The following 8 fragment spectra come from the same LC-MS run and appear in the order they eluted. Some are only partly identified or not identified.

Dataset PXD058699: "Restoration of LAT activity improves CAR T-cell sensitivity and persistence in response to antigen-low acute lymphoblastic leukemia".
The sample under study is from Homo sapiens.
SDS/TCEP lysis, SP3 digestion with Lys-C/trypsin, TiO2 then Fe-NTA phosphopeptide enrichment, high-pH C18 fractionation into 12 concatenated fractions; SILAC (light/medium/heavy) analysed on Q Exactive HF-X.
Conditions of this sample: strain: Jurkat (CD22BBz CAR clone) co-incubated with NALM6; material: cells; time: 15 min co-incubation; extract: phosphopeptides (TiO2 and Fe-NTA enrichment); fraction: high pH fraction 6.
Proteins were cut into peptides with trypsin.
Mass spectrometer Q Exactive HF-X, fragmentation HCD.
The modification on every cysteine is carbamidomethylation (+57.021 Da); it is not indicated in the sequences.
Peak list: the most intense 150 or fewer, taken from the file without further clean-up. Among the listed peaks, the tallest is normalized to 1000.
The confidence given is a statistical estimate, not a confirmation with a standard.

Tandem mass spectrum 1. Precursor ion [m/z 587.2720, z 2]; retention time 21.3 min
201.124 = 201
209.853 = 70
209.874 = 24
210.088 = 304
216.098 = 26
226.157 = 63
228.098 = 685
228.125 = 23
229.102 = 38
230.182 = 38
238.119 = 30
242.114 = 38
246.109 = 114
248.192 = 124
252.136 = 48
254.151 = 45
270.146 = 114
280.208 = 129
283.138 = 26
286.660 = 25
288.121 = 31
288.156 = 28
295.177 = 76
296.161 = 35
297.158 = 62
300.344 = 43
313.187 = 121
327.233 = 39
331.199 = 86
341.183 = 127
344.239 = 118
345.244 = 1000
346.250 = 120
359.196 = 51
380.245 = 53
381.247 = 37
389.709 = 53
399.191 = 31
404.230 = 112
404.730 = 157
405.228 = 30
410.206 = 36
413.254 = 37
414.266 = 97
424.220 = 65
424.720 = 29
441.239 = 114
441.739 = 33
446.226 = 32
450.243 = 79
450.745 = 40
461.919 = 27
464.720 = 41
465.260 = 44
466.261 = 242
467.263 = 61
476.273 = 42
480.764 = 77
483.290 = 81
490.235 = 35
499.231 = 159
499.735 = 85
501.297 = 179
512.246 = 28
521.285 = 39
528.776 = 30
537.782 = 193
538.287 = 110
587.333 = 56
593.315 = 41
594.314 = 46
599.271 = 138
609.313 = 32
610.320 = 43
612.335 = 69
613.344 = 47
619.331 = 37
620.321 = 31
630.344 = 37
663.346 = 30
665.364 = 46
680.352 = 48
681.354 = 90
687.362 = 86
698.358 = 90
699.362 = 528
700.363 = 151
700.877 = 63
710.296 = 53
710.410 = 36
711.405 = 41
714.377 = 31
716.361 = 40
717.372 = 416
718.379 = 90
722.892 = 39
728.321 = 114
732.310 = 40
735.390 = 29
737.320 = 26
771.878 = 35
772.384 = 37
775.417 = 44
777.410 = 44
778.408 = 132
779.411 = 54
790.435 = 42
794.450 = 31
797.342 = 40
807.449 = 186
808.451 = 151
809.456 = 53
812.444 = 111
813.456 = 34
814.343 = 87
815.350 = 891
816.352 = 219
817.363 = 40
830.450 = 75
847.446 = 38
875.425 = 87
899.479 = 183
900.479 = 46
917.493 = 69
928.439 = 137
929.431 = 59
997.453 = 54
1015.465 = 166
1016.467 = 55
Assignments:
248.192 y2
345.244 y3
512.246 y4
599.271 y5
728.321 y6
815.350 y7
928.439 y8
464.720 y8²⁺
1015.465 y9
246.109 b3
359.196 b4
446.226 b5
230.182 y2-H2O
327.233 y3-H2O
414.266 y4-H3PO4
501.297 y5-H3PO4
630.344 y6-H3PO4
710.296 y6-H2O
717.372 y7-H3PO4
797.342 y7-H2O
830.450 y8-H3PO4
917.493 y9-H3PO4
997.453 y9-H2O
499.231 y9-H2O²⁺
228.098 b3-H2O
341.183 b4-H2O
331.199 a4
201.124 int SL
270.146 int SSL-H2O
288.156 int SSL
229.102 b3-H2O iso1
346.250 y3 iso1
499.735 y9-H2O²⁺ iso1
718.379 y7-H3PO4 iso1
816.352 y7 iso1
1016.467 y9 iso1
Best candidate: ASSLSESS[Phospho]PPK[Label:2H(4)] (very strong)
Chemical formula: C45H73[2H]4N12O22P | Precursor mass error: +2.6 ppm | Protein match: LIM domain and actin-binding protein 1 (LIMA1, Q9UHB6) | Neutral mass: 1172.529 Da | Residues the ladder does not order: A1-S2, P10-K11

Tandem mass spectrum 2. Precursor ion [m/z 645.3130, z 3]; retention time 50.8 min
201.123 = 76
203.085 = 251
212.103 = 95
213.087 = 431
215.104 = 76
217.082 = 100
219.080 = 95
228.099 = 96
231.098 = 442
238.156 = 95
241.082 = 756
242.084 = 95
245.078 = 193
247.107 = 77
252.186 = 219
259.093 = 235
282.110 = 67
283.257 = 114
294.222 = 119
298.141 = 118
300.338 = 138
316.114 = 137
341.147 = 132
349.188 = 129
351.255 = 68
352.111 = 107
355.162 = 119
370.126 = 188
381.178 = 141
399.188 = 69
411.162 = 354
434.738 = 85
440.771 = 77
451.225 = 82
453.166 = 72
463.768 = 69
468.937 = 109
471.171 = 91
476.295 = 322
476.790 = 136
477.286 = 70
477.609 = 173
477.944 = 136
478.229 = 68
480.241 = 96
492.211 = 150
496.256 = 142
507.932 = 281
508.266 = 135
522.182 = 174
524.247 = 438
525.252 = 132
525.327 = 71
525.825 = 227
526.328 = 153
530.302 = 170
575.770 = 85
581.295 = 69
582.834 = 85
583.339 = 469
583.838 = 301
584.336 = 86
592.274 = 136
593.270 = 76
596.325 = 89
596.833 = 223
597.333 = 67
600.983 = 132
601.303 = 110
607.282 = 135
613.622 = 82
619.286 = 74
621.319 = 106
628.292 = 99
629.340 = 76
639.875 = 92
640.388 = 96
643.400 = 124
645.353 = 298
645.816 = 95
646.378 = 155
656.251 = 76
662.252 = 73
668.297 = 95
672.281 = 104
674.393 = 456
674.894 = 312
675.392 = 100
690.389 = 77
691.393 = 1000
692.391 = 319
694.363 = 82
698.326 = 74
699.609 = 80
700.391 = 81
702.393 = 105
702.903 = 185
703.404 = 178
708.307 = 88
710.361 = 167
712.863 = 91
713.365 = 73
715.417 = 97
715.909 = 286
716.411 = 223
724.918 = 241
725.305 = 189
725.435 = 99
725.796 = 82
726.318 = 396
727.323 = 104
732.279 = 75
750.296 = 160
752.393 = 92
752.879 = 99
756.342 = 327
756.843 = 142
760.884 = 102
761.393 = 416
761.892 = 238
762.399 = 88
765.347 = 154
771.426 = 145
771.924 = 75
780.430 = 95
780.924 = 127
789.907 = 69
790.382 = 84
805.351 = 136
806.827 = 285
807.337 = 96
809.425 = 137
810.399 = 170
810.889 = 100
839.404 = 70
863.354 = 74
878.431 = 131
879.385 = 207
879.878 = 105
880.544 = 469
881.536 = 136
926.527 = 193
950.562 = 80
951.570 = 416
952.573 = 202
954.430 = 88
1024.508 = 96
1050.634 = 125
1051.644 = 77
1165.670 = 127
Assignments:
252.186 y2
351.255 y3
691.393 y6
880.544 y8
440.771 y8²⁺
951.570 y9
476.295 y9²⁺
1050.634 y10
525.825 y10²⁺
1165.670 y11
583.339 y11²⁺
639.875 y12²⁺
259.093 b2
674.393 y13-H3PO4²⁺
724.918 y14-H3PO4²⁺
241.082 b2-H2O
370.126 b3-H2O
471.171 b4-H2O
231.098 a2
341.147 int PNE
242.084 b2-H2O iso1
526.328 y10²⁺ iso1
583.838 y11²⁺ iso1
584.336 y11²⁺ iso2
674.894 y13-H3PO4²⁺ iso1
675.392 y13-H3PO4²⁺ iso2
692.391 y6 iso1
952.573 y9 iso1
1051.644 y10 iso1
Best candidate: EEETS[Phospho]IDVAGK[Label:2H(4)]PNEVTK[Label:2H(4)] (strong)
Chemical formula: C77H121[2H]8N20O35P | Precursor mass error: +0.1 ppm | Protein match: Monocarboxylate transporter 1 (SLC16A1, P53985) | Neutral mass: 1932.917 Da | Residues the ladder does not order: E3-S5, G10-K11, P12-E14, T16-K17

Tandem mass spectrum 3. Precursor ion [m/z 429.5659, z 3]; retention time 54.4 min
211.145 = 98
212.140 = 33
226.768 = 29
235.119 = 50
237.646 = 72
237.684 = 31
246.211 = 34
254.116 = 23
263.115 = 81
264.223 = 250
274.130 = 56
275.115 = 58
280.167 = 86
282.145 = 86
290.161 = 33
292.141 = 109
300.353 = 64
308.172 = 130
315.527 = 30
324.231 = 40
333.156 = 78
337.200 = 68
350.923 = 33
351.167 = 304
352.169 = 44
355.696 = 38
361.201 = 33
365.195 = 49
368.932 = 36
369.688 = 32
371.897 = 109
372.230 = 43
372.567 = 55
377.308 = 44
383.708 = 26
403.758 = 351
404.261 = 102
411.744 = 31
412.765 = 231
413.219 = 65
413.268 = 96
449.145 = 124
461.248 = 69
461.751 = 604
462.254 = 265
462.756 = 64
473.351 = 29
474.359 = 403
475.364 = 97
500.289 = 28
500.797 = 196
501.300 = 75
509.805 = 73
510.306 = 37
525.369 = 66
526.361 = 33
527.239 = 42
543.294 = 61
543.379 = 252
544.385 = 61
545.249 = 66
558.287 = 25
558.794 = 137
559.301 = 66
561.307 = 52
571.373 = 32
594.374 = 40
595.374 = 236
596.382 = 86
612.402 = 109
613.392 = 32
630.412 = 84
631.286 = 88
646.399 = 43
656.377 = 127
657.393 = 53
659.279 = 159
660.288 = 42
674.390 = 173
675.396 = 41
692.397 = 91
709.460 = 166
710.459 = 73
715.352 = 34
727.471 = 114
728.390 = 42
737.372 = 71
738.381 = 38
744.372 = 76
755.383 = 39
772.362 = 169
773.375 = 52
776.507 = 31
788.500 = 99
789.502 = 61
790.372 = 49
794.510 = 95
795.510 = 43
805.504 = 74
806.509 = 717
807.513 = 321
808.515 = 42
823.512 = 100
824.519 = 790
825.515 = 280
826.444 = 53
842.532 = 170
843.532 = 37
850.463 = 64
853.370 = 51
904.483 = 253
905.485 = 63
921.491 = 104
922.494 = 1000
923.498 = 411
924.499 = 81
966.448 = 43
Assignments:
264.223 y2
377.308 y3
474.359 y4
237.684 y4²⁺
728.390 y6
413.219 y7²⁺
922.494 y8
461.751 y8²⁺
558.794 y10²⁺
365.195 b4
246.211 y2-H2O
543.379 y5-H3PO4
630.412 y6-H3PO4
355.696 y6-H2O²⁺
727.471 y7-H3PO4
824.519 y8-H3PO4
904.483 y8-H2O
412.765 y8-H3PO4²⁺
509.805 y10-H3PO4²⁺
715.352 b8-H3PO4
337.200 a4
211.145 int PL
235.119 int HP
282.145 int PPS
292.141 int GHP
308.172 int LGH
324.231 int PLL
449.145 int PPSS[Phospho]
659.279 int PPSS[Phospho]PL
413.268 y8-H3PO4²⁺ iso1
462.254 y8²⁺ iso1
462.756 y8²⁺ iso2
475.364 y4 iso1
510.306 y10-H3PO4²⁺ iso1
544.385 y5-H3PO4 iso1
660.288 int PPSS[Phospho]PL iso1
825.515 y8-H3PO4 iso1
905.485 y8-H2O iso1
923.498 y8 iso1
924.499 y8 iso2
Best candidate: GLGHPPSS[Phospho]PLLK[Label:2H(4)] (moderate); alternatively GLGHPPS[Phospho]SPLLK[Label:2H(4)] (very weak)
Positional isomers that this scan does not fully resolve.
Protein match: Protein Wiz (WIZ, O95785) | Neutral mass: 1285.676 Da

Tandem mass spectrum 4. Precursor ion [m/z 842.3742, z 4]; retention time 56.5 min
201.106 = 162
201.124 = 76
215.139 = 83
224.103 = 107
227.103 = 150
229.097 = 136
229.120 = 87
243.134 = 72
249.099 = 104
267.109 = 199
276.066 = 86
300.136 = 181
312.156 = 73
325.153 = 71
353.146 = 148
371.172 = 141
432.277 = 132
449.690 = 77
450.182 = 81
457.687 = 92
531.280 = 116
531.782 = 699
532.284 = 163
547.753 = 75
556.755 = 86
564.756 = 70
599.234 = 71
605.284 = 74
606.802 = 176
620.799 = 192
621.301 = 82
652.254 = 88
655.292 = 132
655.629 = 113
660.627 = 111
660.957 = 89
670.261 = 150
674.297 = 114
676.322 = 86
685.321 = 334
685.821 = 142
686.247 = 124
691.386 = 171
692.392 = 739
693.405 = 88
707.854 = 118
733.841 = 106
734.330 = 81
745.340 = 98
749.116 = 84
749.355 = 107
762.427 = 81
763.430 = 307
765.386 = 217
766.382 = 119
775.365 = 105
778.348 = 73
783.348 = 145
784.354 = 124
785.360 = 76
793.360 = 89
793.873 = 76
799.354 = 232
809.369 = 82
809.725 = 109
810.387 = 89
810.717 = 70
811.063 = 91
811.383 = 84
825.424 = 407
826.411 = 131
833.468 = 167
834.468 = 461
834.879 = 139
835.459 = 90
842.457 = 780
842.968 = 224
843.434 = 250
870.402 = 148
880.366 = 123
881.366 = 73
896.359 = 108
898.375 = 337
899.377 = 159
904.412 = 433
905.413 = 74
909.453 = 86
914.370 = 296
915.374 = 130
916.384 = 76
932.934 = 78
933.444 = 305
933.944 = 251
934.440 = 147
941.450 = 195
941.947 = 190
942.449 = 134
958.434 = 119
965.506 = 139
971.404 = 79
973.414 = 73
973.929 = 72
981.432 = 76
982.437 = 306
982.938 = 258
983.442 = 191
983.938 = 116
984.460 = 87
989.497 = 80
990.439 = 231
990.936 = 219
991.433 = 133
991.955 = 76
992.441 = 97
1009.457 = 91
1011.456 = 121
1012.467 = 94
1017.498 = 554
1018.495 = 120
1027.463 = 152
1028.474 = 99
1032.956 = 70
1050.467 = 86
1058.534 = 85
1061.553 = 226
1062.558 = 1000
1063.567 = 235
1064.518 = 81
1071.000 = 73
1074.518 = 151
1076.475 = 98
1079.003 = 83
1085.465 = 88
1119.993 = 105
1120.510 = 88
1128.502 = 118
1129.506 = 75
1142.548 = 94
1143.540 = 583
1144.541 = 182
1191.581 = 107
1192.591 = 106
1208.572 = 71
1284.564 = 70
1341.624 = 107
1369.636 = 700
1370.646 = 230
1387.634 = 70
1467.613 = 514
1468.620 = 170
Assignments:
990.439 y18²⁺
660.627 y18³⁺
267.109 b2
670.261 b6
783.348 b7
898.375 b8
449.690 b8²⁺
1011.456 b9
556.755 b10²⁺
1387.634 b13
941.450 y18-H3PO4²⁺
958.434 y18-CH4SO²⁺
981.432 y18-H2O²⁺
1079.003 y21-H3PO4²⁺
249.099 b2-H2O
652.254 b6-H2O
880.366 b8-H2O
547.753 b10-H2O²⁺
733.841 b14-H2O²⁺
734.330 b14-NH3²⁺
660.957 y18³⁺ iso1
784.354 b7 iso1
785.360 b7 iso2
881.366 b8-H2O iso1
899.377 b8 iso1
941.947 y18-H3PO4²⁺ iso1
942.449 y18-H3PO4²⁺ iso2
990.936 y18²⁺ iso1
991.433 y18²⁺ iso2
1012.467 b9 iso1
Best candidate: EHSNMAIDLTSSTPNGQHAS[Phospho]PSHM[Oxidation]TSTNSVK[Label:2H(4)] (weak); alternatively EHSNMAIDLTSSTPNGQHASPS[Phospho]HM[Oxidation]TSTNSVK[Label:2H(4)] (very weak); alternatively EHSNMAIDLTSSTPNGQHASPSHM[Oxidation]TS[Phospho]TNSVK[Label:2H(4)] (very weak); alternatively EHSNMAIDLTSSTPNGQHASPSHM[Oxidation]TSTNS[Phospho]VK[Label:2H(4)] (very weak)
Positional isomers that this scan does not fully resolve.
Neutral mass: 3365.468 Da

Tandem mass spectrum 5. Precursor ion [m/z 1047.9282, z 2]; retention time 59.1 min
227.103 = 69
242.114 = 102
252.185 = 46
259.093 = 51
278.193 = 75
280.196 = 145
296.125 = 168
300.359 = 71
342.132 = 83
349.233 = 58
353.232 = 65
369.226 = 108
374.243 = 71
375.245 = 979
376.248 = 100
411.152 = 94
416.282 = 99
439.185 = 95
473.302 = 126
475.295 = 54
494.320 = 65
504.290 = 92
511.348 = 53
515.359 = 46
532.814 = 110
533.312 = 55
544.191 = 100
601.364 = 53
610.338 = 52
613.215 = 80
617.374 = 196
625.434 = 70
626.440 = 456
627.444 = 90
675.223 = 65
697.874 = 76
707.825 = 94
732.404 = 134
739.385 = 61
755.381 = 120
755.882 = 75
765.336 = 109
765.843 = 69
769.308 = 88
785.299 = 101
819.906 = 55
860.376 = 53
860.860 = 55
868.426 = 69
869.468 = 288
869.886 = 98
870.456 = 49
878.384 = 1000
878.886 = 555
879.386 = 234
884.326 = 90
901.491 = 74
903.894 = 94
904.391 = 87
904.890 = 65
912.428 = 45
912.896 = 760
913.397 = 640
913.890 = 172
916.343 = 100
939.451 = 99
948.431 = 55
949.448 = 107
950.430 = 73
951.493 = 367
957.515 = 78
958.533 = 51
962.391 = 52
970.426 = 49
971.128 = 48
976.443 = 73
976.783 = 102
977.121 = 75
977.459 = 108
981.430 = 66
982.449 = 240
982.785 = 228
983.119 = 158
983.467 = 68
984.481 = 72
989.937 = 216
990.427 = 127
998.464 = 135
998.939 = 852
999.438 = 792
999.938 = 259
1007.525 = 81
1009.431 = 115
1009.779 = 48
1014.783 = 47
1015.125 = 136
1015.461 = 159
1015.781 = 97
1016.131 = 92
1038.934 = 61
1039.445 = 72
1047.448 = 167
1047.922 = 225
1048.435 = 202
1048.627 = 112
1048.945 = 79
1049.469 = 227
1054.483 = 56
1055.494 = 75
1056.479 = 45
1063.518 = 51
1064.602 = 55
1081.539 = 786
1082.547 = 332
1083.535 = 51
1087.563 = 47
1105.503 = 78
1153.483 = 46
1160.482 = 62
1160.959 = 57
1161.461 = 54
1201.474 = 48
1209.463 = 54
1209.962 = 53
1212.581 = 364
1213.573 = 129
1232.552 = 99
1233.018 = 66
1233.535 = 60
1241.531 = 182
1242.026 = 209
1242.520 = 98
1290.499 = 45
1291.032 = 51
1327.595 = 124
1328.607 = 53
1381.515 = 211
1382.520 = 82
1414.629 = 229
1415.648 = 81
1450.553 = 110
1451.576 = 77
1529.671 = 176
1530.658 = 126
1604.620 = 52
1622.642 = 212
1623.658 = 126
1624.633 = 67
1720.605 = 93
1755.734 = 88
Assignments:
278.193 y2
375.245 y3
504.290 y4
617.374 y5
732.404 y6
869.468 y7
984.481 y8
1081.539 y9
1212.581 y10
1327.595 y11
1414.629 y12
707.825 y12²⁺
1529.671 y13
765.336 y13²⁺
1755.734 y15
878.384 y15²⁺
1720.605 b15
1063.518 y9-H2O
869.886 y15-NH3²⁺
912.896 y16-H3PO4²⁺
948.431 y17-H3PO4²⁺
242.114 b3-H3PO4
785.299 b8-H3PO4
916.343 b9-H3PO4
1622.642 b15-H3PO4
998.939 precursor-H3PO4²⁺
1038.934 precursor-H2O²⁺
1047.922 precursor²⁺
227.103 int PE
342.132 int PED
544.191 int PEDSD
376.248 y3 iso1
765.843 y13²⁺ iso1
878.886 y15²⁺ iso1
879.386 y15²⁺ iso2
913.397 y16-H3PO4²⁺ iso1
999.438 precursor-H3PO4²⁺ iso1
999.938 precursor-H3PO4²⁺ iso2
1039.445 precursor-H2O²⁺ iso1
1082.547 y9 iso1
1328.607 y11 iso1
1623.658 b15-H3PO4 iso1
Best candidate: TAS[Phospho]PEDSDMPDHDLEPPR[Label:13C(6)] (strong)
Chemical formula: C76[13C]6H126N23O37PS | Precursor mass error: +3.5 ppm | Protein match: E3 ubiquitin-protein ligase UBR5 (UBR5, O95071) | Neutral mass: 2093.842 Da | Residues the ladder does not order: T1-S3, P4-E5, P17-R18

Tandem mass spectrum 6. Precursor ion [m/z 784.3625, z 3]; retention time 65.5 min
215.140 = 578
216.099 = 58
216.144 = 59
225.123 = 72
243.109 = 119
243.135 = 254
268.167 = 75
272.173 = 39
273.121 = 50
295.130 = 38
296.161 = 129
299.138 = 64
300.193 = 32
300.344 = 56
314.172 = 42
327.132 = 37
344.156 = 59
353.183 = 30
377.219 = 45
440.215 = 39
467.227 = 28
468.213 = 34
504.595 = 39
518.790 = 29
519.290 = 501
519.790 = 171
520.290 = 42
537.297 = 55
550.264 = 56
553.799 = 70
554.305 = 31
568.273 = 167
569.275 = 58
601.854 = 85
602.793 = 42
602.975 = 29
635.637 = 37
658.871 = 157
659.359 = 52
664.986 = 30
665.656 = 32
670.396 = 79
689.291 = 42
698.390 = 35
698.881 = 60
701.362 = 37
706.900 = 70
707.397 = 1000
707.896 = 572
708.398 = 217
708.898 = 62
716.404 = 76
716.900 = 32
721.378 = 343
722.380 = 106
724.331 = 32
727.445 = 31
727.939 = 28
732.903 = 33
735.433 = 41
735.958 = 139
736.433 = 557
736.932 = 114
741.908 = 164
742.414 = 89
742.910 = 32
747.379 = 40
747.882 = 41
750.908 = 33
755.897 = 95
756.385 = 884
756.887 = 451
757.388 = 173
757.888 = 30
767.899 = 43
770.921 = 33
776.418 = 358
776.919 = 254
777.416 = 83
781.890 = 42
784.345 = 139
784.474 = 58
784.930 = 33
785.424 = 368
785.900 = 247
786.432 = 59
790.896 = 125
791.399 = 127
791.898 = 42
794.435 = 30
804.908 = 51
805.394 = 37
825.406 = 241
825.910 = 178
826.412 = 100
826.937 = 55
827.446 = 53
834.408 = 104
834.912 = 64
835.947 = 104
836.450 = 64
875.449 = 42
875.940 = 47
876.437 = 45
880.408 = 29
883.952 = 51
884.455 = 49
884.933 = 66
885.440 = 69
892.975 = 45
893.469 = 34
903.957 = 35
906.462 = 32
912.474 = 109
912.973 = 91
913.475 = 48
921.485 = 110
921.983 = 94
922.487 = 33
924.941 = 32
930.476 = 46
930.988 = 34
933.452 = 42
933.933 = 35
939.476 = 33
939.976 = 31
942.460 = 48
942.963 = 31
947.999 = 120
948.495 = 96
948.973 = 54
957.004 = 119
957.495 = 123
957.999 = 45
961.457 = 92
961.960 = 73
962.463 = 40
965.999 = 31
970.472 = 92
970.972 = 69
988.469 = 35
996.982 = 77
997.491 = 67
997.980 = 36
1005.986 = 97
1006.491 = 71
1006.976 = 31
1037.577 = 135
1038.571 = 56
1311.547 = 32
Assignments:
537.297 y4
721.378 y6
1037.577 y9
519.290 y9²⁺
602.793 y10²⁺
756.385 y13²⁺
933.933 y16²⁺
243.135 b2
314.172 b3
553.799 y10-H3PO4²⁺
658.871 y12-H3PO4²⁺
707.397 y13-H3PO4²⁺
747.379 y13-H2O²⁺
747.882 y13-NH3²⁺
790.896 y14-H3PO4²⁺
834.408 y15-H3PO4²⁺
884.933 y16-H3PO4²⁺
970.472 y18-H3PO4²⁺
1005.986 y19-H3PO4²⁺
225.123 b2-H2O
296.161 b3-H2O
353.183 b4-H2O
467.227 b5-H2O
468.213 b5-NH3
568.273 b6-H2O
215.140 a2
216.099 int NT
243.109 int AGN
273.121 int GNT
344.156 int AGNT
216.144 a2 iso1
519.790 y9²⁺ iso1
520.290 y9²⁺ iso2
554.305 y10-H3PO4²⁺ iso1
569.275 b6-H2O iso1
707.896 y13-H3PO4²⁺ iso1
708.398 y13-H3PO4²⁺ iso2
708.898 y13-H3PO4²⁺ iso3
722.380 y6 iso1
756.887 y13²⁺ iso1
757.388 y13²⁺ iso2
757.888 y13²⁺ iso3
791.399 y14-H3PO4²⁺ iso1
791.898 y14-H3PO4²⁺ iso2
834.912 y15-H3PO4²⁺ iso1
885.440 y16-H3PO4²⁺ iso1
970.972 y18-H3PO4²⁺ iso1
1006.491 y19-H3PO4²⁺ iso1
1038.571 y9 iso1
Best candidate: ELAGNTSS[Phospho]PPLS[Phospho]PGR[Label:13C(6)]PSPMQR[Label:13C(6)] (strong)
Chemical formula: C79[13C]12H153N29O37P2S | Precursor mass error: +3.2 ppm | Protein match: BCL11 transcription factor A (BCL11A, Q9H165) | Neutral mass: 2350.066 Da | Residues the ladder does not order: E1-L2, G4-N5, T6-S8, P9-L11, P13-R15, P16-S17, P18-R21

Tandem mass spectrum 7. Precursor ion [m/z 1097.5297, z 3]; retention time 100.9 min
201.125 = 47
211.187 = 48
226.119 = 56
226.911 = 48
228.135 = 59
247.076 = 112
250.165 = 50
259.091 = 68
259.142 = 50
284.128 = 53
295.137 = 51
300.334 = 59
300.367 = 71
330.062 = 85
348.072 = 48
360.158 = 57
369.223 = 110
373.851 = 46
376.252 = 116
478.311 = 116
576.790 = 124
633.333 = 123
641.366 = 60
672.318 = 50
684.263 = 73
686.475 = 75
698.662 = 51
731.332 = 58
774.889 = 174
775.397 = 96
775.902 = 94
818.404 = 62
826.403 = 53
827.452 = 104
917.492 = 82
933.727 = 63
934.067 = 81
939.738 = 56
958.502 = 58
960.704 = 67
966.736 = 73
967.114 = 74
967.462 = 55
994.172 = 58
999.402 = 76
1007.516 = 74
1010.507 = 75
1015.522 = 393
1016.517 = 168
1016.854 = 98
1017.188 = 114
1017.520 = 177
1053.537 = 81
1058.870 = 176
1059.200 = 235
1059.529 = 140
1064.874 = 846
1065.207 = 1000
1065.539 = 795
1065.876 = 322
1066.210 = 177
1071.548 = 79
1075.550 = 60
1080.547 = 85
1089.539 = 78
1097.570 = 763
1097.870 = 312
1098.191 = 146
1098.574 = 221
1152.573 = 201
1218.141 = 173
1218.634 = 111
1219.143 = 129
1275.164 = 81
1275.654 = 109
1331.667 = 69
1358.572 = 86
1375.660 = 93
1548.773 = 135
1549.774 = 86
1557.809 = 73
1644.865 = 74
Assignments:
478.311 y4
641.366 y5
827.452 y6
958.502 y7
1015.522 y8
1152.573 y9
576.790 y9²⁺
633.333 y10²⁺
1548.773 y13
774.889 y13²⁺
818.404 y14²⁺
1218.141 y21²⁺
1275.164 y22²⁺
1557.809 b15-H3PO4
1089.539 b21-H3PO4²⁺
1064.874 precursor-H3PO4³⁺
201.125 int SL
226.119 int PQ
228.135 int LN
775.397 y13²⁺ iso1
775.902 y13²⁺ iso2
1016.517 y8 iso1
1017.520 y8 iso2
1065.207 precursor-H3PO4³⁺ iso1
1065.539 precursor-H3PO4³⁺ iso2
1065.876 precursor-H3PO4³⁺ iso3
1218.634 y21²⁺ iso1
1219.143 y21²⁺ iso2
1549.774 y13 iso1
Best candidate: S[Phospho]GSTESLNPR[Label:13C(6)]PQTTISPADLHGMWYPTVR[Label:13C(6)] (very weak); alternatively SGS[Phospho]TESLNPR[Label:13C(6)]PQTTISPADLHGMWYPTVR[Label:13C(6)] (very weak); alternatively SGSTES[Phospho]LNPR[Label:13C(6)]PQTTISPADLHGMWYPTVR[Label:13C(6)] (very weak); alternatively SGST[Phospho]ESLNPR[Label:13C(6)]PQTTISPADLHGMWYPTVR[Label:13C(6)] (very weak)
Positional isomers that this scan does not fully resolve.
Protein match: Conserved oligomeric Golgi complex subunit 3 (COG3, Q96JB2) | Neutral mass: 3289.567 Da

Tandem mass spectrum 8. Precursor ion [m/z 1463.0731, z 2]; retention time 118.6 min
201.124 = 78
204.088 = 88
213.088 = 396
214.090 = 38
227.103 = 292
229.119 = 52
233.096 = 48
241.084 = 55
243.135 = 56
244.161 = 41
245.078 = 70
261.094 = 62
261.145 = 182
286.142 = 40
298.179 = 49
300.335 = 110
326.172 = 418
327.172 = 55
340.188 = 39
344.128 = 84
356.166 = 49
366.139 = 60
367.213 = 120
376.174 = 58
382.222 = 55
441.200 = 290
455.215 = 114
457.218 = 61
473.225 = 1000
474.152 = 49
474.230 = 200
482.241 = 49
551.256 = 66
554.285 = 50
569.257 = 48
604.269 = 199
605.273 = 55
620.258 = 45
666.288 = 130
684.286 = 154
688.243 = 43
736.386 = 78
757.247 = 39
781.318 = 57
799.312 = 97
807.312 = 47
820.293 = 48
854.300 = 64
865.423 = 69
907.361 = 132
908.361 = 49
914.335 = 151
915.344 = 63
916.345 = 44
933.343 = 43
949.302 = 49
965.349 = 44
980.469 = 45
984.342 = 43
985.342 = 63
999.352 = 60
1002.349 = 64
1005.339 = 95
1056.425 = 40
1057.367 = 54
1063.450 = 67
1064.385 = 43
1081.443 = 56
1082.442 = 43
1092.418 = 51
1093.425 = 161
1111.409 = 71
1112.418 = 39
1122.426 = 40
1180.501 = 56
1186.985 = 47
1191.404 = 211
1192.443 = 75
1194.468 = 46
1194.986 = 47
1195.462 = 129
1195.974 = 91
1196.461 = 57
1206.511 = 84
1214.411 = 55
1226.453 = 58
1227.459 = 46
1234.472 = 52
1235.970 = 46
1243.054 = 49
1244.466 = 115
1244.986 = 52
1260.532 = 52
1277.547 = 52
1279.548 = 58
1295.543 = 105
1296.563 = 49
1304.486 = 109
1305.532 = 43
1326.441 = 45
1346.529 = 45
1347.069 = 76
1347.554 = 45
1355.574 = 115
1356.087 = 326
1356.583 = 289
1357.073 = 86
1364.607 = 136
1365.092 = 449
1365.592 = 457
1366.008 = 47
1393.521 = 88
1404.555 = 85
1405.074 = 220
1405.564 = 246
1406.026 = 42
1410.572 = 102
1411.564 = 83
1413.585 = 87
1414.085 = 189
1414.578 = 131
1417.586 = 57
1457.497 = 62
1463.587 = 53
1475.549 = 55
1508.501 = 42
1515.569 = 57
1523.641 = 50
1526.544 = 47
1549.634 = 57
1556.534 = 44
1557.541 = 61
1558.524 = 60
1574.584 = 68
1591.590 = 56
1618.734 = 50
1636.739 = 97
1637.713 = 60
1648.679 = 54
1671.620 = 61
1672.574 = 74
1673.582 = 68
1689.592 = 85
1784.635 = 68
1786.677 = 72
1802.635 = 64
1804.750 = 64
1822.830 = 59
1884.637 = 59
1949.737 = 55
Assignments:
367.213 y3
482.241 y4
1515.569 y13
245.078 b2
820.293 b7
1295.543 b11
1410.572 b12
1636.739 b14
1822.830 b16
1081.443 b19²⁺
551.256 y5-H3PO4
666.288 y6-H3PO4
781.318 y7-H3PO4
1005.339 y9-H3PO4
1191.404 y11-H3PO4
1304.486 y12-H3PO4
1417.586 y13-H3PO4
914.335 y16-NH3²⁺
1063.450 b9-H2O
1277.547 b11-H2O
1618.734 b14-H2O
1414.085 precursor-H3PO4²⁺
1411.564 b12 iso1
1414.578 precursor-H3PO4²⁺ iso1
Best candidate: EDLESMDK[Label:2H(4)]EVDDILGEGS[Phospho]DDS[Phospho]DSEK[Label:2H(4)] (strong)
Chemical formula: C109H167[2H]8N27O60P2S | Precursor mass error: +5.0 ppm | Protein match: RNA polymerase II subunit A C-terminal domain phosphatase (CTDP1, Q9Y5B0) | Neutral mass: 2924.132 Da | Residues the ladder does not order: E1-D2, L3-D7, K8-D11, G15-E16, G17-D19, D20-S21, S23-K25